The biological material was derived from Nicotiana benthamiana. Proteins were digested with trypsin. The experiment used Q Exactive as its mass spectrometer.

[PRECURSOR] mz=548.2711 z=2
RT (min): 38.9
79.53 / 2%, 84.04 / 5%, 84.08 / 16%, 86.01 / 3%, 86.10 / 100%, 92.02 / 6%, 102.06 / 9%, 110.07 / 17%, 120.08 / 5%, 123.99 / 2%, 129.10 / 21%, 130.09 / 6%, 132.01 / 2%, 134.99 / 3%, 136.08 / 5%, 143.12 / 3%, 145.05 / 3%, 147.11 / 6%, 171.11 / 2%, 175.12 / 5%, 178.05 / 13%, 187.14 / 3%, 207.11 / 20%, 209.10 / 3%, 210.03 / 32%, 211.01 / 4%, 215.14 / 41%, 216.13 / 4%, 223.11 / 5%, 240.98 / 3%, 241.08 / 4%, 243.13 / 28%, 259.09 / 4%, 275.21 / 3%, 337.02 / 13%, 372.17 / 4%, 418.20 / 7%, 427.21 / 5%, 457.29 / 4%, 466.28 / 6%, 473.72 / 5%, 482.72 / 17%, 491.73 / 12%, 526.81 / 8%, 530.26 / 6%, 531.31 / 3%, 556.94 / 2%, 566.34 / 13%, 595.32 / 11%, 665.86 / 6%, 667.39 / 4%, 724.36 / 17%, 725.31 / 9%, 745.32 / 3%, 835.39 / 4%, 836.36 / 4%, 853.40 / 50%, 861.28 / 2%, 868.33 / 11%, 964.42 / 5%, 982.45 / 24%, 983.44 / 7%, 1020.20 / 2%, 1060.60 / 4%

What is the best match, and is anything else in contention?
IEEEEYRK
Certainty: 0.99
Close rivals: nothing close

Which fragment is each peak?
mz,ion
86.10,immonium L/I
853.40,y6
215.14,a2
243.13,b2
982.45,y7
129.10,y1-H2O
724.36,y5
482.72,y7-H2O^2
84.08,immonium K-NH3
491.73,y7^2
595.32,y4
102.06,immonium E
418.20,y6-H2O^2
147.11,y1
130.09,y1-NH3
466.28,y3
84.04,immonium E-H2O
427.21,y6^2
136.08,immonium Y
835.39,y6-H2O
259.09,EE internal
241.08,EE-H2O internal
372.17,b3

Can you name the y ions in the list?
y1, y3, y4, y5, y6 and y7.

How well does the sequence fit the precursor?
The computed m/z is 548.2695; the error is therefore +3.0 ppm.

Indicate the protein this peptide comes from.
Ribonuclease Z, chloroplastic (LOC104210754, A0A1U7UZ54, Nicotiana sylvestris), residues 66 to 73 (not unique: other genes encoding it, 1).